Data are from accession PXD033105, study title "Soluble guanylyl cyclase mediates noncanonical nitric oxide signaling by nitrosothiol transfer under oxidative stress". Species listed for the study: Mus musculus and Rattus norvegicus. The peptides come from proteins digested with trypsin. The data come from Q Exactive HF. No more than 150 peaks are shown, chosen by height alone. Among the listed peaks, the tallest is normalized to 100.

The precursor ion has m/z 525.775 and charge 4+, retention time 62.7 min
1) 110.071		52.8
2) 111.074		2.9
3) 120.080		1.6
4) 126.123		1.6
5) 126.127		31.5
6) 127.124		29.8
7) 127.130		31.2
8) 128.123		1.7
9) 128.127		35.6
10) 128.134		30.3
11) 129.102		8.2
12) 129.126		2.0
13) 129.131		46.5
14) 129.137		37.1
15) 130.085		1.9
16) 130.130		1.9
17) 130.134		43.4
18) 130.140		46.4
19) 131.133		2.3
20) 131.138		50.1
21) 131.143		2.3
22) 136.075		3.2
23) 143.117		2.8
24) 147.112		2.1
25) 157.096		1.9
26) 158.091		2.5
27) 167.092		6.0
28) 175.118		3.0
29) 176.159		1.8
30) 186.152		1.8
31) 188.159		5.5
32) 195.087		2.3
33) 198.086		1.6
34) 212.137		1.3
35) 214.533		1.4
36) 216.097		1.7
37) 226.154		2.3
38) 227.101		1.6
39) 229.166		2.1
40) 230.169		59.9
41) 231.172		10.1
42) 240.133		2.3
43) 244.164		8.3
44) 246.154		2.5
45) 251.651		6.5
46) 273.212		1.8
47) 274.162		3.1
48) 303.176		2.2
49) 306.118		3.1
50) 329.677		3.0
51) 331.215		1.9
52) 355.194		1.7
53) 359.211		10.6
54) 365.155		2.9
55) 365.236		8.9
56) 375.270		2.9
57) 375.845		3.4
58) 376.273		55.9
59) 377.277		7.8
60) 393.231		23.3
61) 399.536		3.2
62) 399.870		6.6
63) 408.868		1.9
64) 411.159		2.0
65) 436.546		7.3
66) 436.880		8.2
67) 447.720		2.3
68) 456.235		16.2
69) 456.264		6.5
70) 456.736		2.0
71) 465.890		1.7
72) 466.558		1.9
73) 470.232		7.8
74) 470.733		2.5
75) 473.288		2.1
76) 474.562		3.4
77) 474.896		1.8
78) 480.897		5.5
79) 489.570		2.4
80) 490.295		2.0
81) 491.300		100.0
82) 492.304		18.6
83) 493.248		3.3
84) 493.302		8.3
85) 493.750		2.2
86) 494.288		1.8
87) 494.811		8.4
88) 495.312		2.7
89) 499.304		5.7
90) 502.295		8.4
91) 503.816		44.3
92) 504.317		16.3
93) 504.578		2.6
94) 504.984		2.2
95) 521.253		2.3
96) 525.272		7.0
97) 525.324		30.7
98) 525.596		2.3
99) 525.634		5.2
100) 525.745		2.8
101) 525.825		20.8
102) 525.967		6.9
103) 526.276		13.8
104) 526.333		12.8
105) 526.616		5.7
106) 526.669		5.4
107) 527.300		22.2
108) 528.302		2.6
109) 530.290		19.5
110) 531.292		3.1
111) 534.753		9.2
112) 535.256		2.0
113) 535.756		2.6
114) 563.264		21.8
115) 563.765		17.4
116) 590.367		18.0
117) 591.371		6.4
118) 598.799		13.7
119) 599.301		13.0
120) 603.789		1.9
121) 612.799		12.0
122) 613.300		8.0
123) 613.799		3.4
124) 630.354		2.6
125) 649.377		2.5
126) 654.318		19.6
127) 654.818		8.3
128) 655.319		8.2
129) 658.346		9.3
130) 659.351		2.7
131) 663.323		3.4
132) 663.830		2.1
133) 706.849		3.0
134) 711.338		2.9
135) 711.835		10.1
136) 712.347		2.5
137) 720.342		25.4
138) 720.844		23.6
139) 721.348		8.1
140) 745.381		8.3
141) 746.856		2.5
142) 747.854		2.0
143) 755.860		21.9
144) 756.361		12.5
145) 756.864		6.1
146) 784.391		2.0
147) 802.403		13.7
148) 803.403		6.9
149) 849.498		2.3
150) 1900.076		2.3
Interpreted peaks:
- y1 +K(tmt), 376.273
- y2 +D, 491.300
- y2++, 246.154
- y3 +V, 590.367
- b1 +(tmt)-Y, 393.231
- b2 +H, 530.290
- b3 +Q, 658.346
- b3++, 329.677
- b4 +S, 745.381
- b5 +G, 802.403
- b6++ +H, 470.232
- b7++ +E, 534.753
- b8++ +G, 563.264
- b8+++, 375.845
- b9++ +V, 612.799
- b9+++, 408.868
- b10++ +T, 663.323
- b11++ +N, 720.342
- b12++ +A, 755.860
- y2-H2O, 473.288
- b5-H2O, 784.391
- b9-H2O++, 603.789
- b10-H2O++, 654.318
- b11-H2O++, 711.338
- b11-NH3++, 711.835
- b12-H2O++, 746.856
- a1, 365.236
- a2, 502.295
- a3, 630.354
- internal-GV-CO, 129.102
- internal-GV, 157.096
- internal-GH-CO, 167.092
- internal-GH, 195.087
- internal-QS-H2O, 198.086
- internal-QS, 216.097
- internal-SGHE, 411.159
- Imm-H, 110.071
- Imm-Y, 136.075
- intact tag, 230.169
- tag reporter, 126.123
- tag reporter, 126.127
- tag reporter, 127.124
- tag reporter, 127.130
- tag reporter, 128.123
- tag reporter, 128.127
- tag reporter, 128.134
- tag reporter, 129.126
- tag reporter, 129.131
- tag reporter, 129.137
- tag reporter, 130.130
- tag reporter, 130.134
- tag reporter, 130.140
- tag reporter, 131.133
- tag reporter, 131.138
- tag reporter, 131.143
- Imm-H isotope, 111.074
- intact tag isotope, 231.172
- y1 isotope, 377.277
- b6++ isotope, 470.733
- y2 isotope, 492.304
- b2 isotope, 531.292
- b7++ isotope, 535.256
- b7++ 2nd isotope, 535.756
- b8++ isotope, 563.765
- y3 isotope, 591.371
- b9++ isotope, 613.300
- b9++ 2nd isotope, 613.799
- b10-H2O++ isotope, 654.818
- b10-H2O++ 2nd isotope, 655.319
- b3 isotope, 659.351
- b10++ isotope, 663.830
- b11++ isotope, 720.844
- b11++ 2nd isotope, 721.348
- b12++ isotope, 756.361
- b12++ 2nd isotope, 756.864
- b5 isotope, 803.403
Likeliest peptide: (tmt)-YHQSGHEGVTNAVDK(tmt) (99%)
Chemical formula: C85[13C]8H144N24[15N]2O29; Calculated monoisotopic mass: 2099.0802 Da; Intensity explained: 72%; Backbone bonds with an ion: 14 of 14; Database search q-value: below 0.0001; From protein: CD151 antigen (Cd151, Q9QZA6); Taxon: Rattus norvegicus; Order not fixed by the main ion series: none